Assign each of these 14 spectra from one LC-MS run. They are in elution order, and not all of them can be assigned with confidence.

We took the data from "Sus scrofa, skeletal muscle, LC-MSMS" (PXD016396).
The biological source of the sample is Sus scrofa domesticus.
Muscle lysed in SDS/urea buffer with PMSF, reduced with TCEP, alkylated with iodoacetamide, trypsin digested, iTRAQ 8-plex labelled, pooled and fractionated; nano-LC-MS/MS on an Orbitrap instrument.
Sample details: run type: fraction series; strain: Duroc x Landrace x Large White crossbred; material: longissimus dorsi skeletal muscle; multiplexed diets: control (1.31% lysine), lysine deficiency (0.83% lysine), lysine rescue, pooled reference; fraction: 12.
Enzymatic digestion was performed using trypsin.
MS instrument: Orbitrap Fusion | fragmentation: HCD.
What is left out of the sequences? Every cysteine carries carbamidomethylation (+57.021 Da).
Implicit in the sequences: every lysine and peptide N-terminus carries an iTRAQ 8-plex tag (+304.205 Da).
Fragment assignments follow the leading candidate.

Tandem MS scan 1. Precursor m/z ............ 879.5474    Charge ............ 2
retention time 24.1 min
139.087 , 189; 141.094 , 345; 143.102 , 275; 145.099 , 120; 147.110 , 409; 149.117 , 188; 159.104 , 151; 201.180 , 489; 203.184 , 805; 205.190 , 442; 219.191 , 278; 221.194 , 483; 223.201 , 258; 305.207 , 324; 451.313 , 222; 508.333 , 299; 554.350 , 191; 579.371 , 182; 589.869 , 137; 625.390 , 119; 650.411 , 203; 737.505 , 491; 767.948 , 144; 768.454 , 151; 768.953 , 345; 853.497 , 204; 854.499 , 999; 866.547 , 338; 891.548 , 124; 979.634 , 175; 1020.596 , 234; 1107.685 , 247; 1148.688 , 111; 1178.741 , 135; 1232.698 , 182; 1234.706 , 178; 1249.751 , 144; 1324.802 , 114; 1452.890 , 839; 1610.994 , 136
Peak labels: 451.313: y1, 508.333: y2, 579.371: y3, 650.411: y4, 891.548: y6, 1020.596: y7, 737.505: b1, 866.547: b2, 979.634: b3, 1107.685: b4, 554.350: b4++, 1178.741: b5, 589.869: b5++, 1249.751: b6, 625.390: b6++
Match: KELQAAGK selected as M+1 (confidence 99%)

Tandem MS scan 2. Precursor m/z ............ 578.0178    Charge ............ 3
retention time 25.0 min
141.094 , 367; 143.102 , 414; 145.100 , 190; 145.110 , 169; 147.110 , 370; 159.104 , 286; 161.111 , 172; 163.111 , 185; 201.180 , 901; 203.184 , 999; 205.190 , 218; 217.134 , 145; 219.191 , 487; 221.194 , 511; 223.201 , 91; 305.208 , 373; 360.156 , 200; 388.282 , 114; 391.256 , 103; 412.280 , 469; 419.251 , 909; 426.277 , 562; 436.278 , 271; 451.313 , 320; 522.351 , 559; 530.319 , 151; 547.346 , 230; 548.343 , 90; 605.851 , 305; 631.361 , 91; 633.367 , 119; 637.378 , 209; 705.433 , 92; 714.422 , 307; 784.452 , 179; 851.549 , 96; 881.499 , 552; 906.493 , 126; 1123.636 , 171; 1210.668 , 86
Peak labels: 451.313: y1, 522.351: y2, 637.378: y3, 784.452: y4, 881.499: y5, 419.251: b1, 851.549: b2, 426.277: b2++, 548.343: b4++, 605.851: b5++, 391.256: a1, 360.156: PFD internal, 305.208: whole tag
Match: NKPFDAK (confidence 99%)

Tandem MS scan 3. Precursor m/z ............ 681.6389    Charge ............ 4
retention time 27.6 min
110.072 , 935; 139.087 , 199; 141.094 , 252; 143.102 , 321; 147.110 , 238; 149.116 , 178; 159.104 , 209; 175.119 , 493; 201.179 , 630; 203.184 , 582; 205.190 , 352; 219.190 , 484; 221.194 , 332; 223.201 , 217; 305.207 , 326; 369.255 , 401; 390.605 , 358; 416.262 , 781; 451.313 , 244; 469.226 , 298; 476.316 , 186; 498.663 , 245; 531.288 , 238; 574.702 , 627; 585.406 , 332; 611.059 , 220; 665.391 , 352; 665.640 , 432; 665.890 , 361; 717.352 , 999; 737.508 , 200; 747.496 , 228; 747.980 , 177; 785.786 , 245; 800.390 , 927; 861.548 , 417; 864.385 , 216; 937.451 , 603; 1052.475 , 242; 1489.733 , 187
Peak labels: 175.119: y1, 416.262: y3, 531.288: y4, 717.352: y6, 864.385: y7, 737.508: b1, 369.255: b1++, 585.406: b2++, 390.605: b2+++, 747.496: b5++, 498.663: b5+++, 861.548: b7++, 574.702: b7+++, 800.390: y7-CH4SO, 1052.475: y9-CH4SO, 1489.733: y13-CH4SO, 665.391: parent-CH4SO++++, 110.072: immonium H, 665.640: parent-CH4SO++++ 13C, 665.890: parent-CH4SO++++ 13C2
Match: KKPLNIDHM(ox)GEDQLR selected as M+1 (confidence 99%)

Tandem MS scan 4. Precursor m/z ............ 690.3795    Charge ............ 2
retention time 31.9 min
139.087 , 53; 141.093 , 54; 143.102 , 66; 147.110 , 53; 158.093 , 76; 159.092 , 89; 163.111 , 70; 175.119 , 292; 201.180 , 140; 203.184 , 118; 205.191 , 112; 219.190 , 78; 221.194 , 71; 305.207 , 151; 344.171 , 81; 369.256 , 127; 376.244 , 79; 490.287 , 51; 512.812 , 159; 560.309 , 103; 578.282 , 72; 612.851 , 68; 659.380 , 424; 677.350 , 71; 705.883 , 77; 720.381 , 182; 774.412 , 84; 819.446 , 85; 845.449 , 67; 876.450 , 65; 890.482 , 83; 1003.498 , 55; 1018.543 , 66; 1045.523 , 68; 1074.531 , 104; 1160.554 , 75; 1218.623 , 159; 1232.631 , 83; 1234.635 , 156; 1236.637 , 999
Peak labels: 175.119: y1, 1003.498: y8, 376.244: b1, 490.287: b2, 720.381: b4, 819.446: b5, 890.482: b6, 1018.543: b7, 158.093: y1-NH3, 344.171: y2-NH3, 159.092: immonium W
Match: ANTEVAQWR selected as M+1 (confidence 90%)

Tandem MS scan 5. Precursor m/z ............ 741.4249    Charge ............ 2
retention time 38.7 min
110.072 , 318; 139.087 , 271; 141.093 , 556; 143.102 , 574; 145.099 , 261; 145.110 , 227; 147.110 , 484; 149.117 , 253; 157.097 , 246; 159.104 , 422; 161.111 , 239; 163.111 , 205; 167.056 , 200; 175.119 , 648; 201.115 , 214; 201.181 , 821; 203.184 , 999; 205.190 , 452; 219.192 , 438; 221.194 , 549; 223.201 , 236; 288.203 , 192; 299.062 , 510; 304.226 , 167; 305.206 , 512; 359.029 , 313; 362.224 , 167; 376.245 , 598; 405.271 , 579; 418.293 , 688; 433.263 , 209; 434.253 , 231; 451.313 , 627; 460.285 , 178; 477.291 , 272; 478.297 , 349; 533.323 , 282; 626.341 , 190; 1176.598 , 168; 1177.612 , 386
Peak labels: none made
Match: none found

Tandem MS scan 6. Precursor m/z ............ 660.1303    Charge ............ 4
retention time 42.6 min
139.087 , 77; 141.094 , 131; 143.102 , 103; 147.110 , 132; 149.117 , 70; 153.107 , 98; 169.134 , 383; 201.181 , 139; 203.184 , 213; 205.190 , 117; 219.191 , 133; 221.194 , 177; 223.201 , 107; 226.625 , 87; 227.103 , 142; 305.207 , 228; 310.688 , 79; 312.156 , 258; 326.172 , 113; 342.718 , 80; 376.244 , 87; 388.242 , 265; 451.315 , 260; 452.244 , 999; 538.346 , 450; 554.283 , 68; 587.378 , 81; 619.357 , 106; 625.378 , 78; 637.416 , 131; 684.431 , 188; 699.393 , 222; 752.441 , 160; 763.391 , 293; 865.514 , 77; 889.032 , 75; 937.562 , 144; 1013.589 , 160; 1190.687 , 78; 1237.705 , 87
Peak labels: 451.315: y1, 538.346: y2, 637.416: y3, 752.441: y4, 1190.687: y8, 889.032: y11++, 937.562: y12++, 625.378: y12+++, 452.244: b1, 763.391: b4, 699.393: b4-CH4SO, 312.156: PVD internal, 554.283: PEVID internal, 587.378: PGK internal, 684.431: PPGK internal
Match: M(ox)PVDPPGKPEVIDVSK selected as M+1 (confidence 99%)

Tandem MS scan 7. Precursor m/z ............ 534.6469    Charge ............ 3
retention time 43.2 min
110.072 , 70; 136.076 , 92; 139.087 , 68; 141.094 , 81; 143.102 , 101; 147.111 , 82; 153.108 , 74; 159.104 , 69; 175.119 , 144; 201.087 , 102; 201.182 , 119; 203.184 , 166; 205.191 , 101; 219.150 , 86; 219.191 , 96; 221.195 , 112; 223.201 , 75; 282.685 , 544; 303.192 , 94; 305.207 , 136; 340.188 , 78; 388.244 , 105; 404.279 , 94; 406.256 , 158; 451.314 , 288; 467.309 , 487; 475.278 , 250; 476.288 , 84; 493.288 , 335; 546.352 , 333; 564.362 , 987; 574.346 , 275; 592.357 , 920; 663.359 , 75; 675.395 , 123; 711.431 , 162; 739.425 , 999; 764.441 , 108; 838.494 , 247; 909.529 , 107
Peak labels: 451.314: y1, 564.362: y2, 282.685: y2++, 764.441: y4, 406.256: b1, 493.288: b2, 592.357: b3, 739.425: b4, 838.494: b5, 909.529: b6, 546.352: y2-H2O, 675.395: y3-H2O, 475.278: b2-H2O, 574.346: b3-H2O, 711.431: a4, 201.087: AE internal
Match: TSVFVAEP(ox)K (confidence 90%)

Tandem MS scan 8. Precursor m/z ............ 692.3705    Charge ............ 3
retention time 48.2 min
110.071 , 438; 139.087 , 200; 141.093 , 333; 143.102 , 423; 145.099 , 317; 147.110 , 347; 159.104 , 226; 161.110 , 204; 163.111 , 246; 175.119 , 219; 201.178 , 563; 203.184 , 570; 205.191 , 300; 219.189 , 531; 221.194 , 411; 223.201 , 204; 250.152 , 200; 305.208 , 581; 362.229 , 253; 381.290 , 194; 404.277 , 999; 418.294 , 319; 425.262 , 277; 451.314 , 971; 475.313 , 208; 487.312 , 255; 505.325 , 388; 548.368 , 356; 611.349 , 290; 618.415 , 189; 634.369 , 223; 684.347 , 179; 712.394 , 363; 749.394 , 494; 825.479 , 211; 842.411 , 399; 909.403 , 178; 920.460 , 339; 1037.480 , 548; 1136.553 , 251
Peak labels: 451.314: y1, 611.349: y2, 712.394: y3, 825.479: y4, 404.277: b1, 505.325: b2, 634.369: b3, 749.394: b4, 1037.480: b6, 1136.553: b7, 487.312: b2-H2O
Match: VTEDCQVLLTCK selected as M+1 (confidence 99%)

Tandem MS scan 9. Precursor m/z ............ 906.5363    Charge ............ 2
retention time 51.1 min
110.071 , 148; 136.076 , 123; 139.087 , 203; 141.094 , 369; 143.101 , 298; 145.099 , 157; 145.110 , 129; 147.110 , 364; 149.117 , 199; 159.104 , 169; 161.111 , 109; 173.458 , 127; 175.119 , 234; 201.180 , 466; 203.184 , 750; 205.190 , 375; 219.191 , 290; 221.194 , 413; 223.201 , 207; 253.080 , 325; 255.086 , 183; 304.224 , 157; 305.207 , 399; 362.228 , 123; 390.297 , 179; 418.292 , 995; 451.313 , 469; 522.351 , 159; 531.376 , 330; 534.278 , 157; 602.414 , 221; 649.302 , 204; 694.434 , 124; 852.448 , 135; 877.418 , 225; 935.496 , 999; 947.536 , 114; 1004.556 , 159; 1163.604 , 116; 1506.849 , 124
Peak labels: 451.313: y1, 522.351: y2, 694.434: y4, 418.292: b1, 531.376: b2, 602.414: b3, 947.536: b6, 1004.556: b7, 390.297: a1
Match: LLASEEGITAAK selected as M+1 (confidence 99%)

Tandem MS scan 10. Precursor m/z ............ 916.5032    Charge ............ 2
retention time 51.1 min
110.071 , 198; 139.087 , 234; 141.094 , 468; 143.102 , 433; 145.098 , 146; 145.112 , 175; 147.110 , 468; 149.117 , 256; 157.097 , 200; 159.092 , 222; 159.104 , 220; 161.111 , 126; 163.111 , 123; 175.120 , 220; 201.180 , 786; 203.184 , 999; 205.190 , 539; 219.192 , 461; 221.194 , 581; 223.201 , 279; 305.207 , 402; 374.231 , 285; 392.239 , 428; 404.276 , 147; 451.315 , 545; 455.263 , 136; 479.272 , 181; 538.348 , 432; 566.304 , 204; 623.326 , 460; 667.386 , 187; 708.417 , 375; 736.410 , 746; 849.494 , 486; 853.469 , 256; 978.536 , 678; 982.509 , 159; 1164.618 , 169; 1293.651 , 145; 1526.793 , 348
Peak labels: 451.315: y1, 538.348: y2, 667.386: y3, 853.469: y4, 982.509: y5, 392.239: b1, 479.272: b2, 566.304: b3, 623.326: b4, 736.410: b5, 849.494: b6, 978.536: b7, 1164.618: b8, 1293.651: b9, 708.417: a5, 159.092: immonium W
Match: SSSGLLEWESK selected as M+1 (confidence 99%)

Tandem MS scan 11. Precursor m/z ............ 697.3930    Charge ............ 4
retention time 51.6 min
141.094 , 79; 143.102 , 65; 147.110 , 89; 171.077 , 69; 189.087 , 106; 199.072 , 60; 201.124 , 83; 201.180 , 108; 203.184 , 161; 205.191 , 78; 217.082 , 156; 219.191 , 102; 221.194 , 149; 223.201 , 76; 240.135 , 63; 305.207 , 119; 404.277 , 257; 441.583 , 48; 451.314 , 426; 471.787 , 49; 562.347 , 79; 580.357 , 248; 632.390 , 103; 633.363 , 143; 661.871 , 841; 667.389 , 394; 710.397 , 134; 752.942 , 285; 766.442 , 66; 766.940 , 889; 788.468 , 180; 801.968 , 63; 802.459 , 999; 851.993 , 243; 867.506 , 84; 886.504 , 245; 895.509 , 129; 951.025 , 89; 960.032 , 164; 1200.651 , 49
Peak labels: 451.314: y1, 580.357: y2, 667.389: y3, 867.506: y5, 404.277: b1, 632.390: b3, 471.787: b6++, 633.363: b9++, 661.871: b10++, 710.397: b11++, 766.940: b12++, 802.459: b13++, 851.993: b14++, 895.509: b15++, 960.032: b16++, 562.347: y2-H2O, 886.504: b15-H2O++, 171.077: TS-H2O internal, 189.087: TS internal, 199.072: SE-H2O internal, 201.124: VT internal, 217.082: SE internal
Match: VLDRPGPPEGPLAVSEVTSEK selected as M+1 (confidence 99%)

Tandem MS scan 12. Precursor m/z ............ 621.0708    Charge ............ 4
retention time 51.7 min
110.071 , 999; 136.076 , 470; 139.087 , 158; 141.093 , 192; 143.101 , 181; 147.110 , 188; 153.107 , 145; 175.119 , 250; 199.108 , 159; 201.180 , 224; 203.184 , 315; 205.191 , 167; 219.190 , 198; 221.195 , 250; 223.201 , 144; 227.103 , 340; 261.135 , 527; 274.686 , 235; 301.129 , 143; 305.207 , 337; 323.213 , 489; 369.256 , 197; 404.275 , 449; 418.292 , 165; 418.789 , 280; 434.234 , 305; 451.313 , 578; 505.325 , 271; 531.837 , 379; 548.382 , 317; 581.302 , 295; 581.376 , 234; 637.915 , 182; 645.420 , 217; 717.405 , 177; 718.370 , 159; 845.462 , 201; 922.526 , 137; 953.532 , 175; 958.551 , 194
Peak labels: 175.119: y1, 434.234: y4, 581.302: y5, 718.370: y6, 404.275: b1, 505.325: b2, 717.405: b4, 845.462: b5, 958.551: b6, 110.071: immonium H, 136.076: immonium Y
Match: VTPDQLHYYVQNHFTSAR selected as M+1 (confidence 95%)

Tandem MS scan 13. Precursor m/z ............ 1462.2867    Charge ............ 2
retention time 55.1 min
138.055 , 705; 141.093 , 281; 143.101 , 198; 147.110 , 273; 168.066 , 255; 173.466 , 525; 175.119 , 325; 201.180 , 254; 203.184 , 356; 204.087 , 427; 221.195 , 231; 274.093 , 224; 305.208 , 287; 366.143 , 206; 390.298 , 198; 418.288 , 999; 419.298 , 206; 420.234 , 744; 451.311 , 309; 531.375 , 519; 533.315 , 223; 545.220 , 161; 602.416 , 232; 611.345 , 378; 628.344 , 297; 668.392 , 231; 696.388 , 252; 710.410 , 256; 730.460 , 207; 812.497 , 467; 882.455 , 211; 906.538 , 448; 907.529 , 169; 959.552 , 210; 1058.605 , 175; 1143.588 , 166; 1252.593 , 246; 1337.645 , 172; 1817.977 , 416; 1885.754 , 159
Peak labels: 451.311: y1, 611.345: y2, 710.410: y3, 906.538: y5, 418.288: b1, 531.375: b2, 602.416: b3, 730.460: b4, 959.552: b6, 1058.605: b7, 390.298: a1, 305.208: whole tag
Match: IIAQNDVGLSETSPASEPVVCK selected as M+1 (confidence 90%)

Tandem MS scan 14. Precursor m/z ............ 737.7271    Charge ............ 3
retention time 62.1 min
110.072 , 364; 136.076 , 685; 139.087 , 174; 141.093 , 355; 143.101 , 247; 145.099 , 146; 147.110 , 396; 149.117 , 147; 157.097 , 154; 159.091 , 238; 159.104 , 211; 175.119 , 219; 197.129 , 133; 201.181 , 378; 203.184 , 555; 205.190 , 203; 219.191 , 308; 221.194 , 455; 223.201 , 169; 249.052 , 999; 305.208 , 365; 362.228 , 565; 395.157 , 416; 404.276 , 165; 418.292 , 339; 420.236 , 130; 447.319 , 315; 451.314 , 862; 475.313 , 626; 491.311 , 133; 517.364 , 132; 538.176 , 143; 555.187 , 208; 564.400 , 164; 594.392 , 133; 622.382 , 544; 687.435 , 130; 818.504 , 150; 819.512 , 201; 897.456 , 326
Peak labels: 451.314: y1, 564.400: y2, 897.456: b6, 136.076: immonium Y
Match: FSVSGDYQLEDTLK selected as M+1 (confidence 35%)